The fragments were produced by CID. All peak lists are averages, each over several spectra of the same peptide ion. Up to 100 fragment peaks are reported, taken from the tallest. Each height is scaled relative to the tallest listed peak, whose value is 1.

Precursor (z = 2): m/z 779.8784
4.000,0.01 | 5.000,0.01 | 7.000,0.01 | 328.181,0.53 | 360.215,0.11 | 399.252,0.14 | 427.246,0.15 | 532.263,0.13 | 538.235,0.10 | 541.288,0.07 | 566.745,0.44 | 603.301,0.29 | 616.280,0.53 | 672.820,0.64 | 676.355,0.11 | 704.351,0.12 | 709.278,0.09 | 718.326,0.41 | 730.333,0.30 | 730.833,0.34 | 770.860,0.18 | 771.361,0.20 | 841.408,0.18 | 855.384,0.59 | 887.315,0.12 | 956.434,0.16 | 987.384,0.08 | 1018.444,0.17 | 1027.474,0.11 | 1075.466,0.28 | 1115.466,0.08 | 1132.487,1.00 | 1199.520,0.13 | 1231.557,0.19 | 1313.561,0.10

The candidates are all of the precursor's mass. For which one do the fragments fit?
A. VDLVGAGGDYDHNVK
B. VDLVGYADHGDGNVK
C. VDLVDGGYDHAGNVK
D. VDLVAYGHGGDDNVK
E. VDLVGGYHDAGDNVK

The peptide is VDLVGGYHDAGDNVK (E). How many b and y ions match? 13 for A, 16 for B, 11 for C, 12 for D and 23 for E.

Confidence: 0.99
Peaks accounted for: 328.18 (b3) | 360.22 (y3) | 399.25 (a4) | 427.25 (b4) | 532.26 (y5) | 538.24 (y10²⁺) | 541.29 (b6) | 566.75 (y11²⁺) | 603.30 (y6) | 616.28 (y12²⁺) | 672.82 (y13²⁺) | 676.36 (a7) | 704.35 (b7) | 718.33 (y7) | 730.33 (y14²⁺) | 730.83 (y14²⁺ isotope) | 770.86 (p-H2O²⁺) | 771.36 (p-NH3²⁺) | 841.41 (b8) | 855.38 (y8) | 956.43 (b9) | 1018.44 (y9) | 1027.47 (b10) | 1075.47 (y10) | 1115.47 (y11-NH3) | 1132.49 (y11) | 1199.52 (b12) | 1231.56 (y12) | 1313.56 (b13)